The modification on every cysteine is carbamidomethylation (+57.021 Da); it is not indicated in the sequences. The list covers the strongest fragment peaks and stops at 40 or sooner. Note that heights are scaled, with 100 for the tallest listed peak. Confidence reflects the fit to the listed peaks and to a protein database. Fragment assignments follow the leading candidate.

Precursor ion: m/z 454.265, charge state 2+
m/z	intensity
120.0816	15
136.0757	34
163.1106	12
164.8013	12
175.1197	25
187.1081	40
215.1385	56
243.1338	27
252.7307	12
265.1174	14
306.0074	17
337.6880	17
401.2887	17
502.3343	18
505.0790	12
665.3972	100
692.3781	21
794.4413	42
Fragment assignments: 665.3972 y5 | 215.1385 a2 | 794.4413 y6 | 136.0757 imm Y | 243.1338 b2 | 175.1197 y1 | 502.3343 y4 | 401.2887 y3 | 265.1174 internal YT
Proposed sequence: LEYTLLR, 99%
Calculated mass: 906.5175 Da
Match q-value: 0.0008
Observed mass: 906.515 Da
Residues the ladder does not order: none

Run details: Protein digestion was performed with trypsin. Instrument: Q Exactive (fragmentation by HCD).